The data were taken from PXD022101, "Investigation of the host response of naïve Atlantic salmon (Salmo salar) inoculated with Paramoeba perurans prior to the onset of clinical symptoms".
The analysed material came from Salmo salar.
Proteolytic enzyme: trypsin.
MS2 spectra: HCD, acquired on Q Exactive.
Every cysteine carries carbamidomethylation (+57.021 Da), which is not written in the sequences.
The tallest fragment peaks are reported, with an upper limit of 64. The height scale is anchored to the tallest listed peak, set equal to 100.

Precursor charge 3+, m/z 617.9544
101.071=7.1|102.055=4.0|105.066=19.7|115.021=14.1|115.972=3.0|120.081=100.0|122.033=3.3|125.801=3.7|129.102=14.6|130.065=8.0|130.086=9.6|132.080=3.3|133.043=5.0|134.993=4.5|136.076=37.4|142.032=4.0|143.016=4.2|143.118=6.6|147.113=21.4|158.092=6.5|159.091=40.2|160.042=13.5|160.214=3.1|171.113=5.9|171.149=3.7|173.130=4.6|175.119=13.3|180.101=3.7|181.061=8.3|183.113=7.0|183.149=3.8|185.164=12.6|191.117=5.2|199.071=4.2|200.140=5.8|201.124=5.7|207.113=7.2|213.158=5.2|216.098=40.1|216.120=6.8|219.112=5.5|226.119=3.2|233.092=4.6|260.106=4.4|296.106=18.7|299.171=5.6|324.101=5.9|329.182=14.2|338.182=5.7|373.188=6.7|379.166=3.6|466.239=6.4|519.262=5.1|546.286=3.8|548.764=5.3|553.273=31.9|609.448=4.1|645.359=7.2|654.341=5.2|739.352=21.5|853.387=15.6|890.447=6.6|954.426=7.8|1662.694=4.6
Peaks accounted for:
  120.081 imm F
  159.091 imm W
  216.098 b2
  136.076 imm Y
  553.273 y4
  739.352 y5
  296.106 internal-CY-CO
  853.387 y6
  329.182 b3
  175.119 y1
  185.164 internal-LV-CO
  101.071 imm Q
  373.188 internal-LVC
  158.092 y1-NH3
  466.239 y3
  324.101 internal-CY
  338.182 y2
  213.158 internal-LV
  133.043 imm C(cam)
  260.106 internal-VC
  199.071 b2-NH3
Match: SQLVCYFTNWSQYR (0.99)
Modifications: only the fixed ones | Formula: C84H118N22O24S | Monoisotopic mass: 1850.8410 Da | Error: +0.2 ppm | Share of listed intensity explained: 59% | Bond coverage: 8 of 13 | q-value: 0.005 | Species: Salmo salar | Observed mass: 1850.841 Da | Specificity: one end was not made by the enzyme | Order not fixed by the main ion series: S1-Q2, V4-T8